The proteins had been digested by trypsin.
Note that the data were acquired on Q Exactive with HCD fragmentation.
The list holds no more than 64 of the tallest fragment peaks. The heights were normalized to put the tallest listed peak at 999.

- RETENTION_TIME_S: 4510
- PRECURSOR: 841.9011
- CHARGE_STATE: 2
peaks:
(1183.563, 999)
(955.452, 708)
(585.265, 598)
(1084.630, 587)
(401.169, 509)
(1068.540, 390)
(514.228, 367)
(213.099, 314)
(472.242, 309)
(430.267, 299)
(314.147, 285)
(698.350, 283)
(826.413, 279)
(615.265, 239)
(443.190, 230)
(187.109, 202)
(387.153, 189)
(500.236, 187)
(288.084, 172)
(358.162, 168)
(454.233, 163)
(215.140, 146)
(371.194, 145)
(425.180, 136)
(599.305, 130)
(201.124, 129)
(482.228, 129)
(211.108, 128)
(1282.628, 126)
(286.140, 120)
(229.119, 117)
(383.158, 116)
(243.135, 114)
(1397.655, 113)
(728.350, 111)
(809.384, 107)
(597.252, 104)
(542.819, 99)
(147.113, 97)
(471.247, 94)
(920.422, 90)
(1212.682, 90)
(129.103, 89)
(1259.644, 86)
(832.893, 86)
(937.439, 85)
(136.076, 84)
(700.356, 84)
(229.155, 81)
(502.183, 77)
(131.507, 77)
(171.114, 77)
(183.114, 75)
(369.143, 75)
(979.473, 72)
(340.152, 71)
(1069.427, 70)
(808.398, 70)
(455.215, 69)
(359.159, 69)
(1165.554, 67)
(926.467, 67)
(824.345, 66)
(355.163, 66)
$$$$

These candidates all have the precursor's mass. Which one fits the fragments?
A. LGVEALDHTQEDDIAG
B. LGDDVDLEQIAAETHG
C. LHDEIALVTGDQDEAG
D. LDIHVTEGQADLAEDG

Choice B, LGDDVDLEQIAAETHG.

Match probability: 0.99
Fragment ions:
171.114	b2
201.124	internal DL-CO
213.099	y2
215.140	internal LE-CO
229.119	internal DL
243.135	internal LE
286.140	b3
288.084	internal GDD
314.147	y3
340.152	internal DLE-H2O
358.162	internal DLE
371.194	internal LEQ
383.158	b4-H2O
387.153	internal GDDV
401.169	b4
425.180	y4-H2O
443.190	y4
472.242	a5
482.228	b5-H2O
500.236	b5
514.228	y5
585.265	y6
597.252	b6-H2O
615.265	b6
698.350	y7
700.356	a7
728.350	b7
808.398	y8-H2O
809.384	y8-NH3
826.413	y8
832.893	precursor-H2O^2
937.439	y9-H2O
955.452	y9
1068.540	y10
1165.554	y11-H2O
1183.563	y11
1282.628	y12
1397.655	y13